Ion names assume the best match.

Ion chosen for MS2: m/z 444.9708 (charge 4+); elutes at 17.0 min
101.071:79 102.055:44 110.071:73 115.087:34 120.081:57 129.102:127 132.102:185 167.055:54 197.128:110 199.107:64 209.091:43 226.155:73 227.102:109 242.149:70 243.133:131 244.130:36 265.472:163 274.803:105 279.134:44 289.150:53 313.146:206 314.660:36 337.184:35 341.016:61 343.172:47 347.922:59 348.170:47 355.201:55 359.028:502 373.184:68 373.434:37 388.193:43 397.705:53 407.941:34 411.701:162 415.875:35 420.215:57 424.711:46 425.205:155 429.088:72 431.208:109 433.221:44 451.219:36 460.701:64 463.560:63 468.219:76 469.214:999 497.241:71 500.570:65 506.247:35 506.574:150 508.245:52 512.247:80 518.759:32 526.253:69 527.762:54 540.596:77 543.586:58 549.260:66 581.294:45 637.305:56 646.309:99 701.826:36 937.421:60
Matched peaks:
mz,ion
132.102,y1
314.660,b5^2+
343.172,b6^2+
411.701,b7^2+
274.803,b7^3+
937.421,b8
469.214,b8^2+
313.146,b8^3+
388.193,b10^3+
646.309,b11^2+
431.208,b11^3+
463.560,b12^3+
506.574,b13^3+
549.260,b14^3+
242.149,y2-H2O
243.133,y2-NH3
460.701,b8-NH3^2+
637.305,b11-H2O^2+
199.107,internal-EP-CO
209.091,internal-EP-H2O
226.155,internal-PK
227.102,internal-EP
581.294,internal-PKEPE
101.071,Q immonium
102.055,E immonium
110.071,H immonium
Peptide matches: {"RRGEEGHDPKEPEQL": "confident"}
Mass error: -0.6 ppm | Bond coverage: 9 of 14 | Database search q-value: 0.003 | Protein match: Heterogeneous nuclear ribonucleoprotein A3 (HNRNPA3, P51991) | Location: 20-34 | Protein's organism: Homo sapiens | Residues whose order the peaks leave open: R1-E5, P9-K10

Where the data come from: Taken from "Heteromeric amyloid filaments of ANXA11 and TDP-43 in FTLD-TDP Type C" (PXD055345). The sample was obtained from Homo sapiens. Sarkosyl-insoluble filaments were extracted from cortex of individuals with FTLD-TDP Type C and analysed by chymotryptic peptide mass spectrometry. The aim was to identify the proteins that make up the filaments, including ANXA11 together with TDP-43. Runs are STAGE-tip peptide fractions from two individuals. The digestion used chymotrypsin. Run on Q Exactive Plus, fragmented with HCD.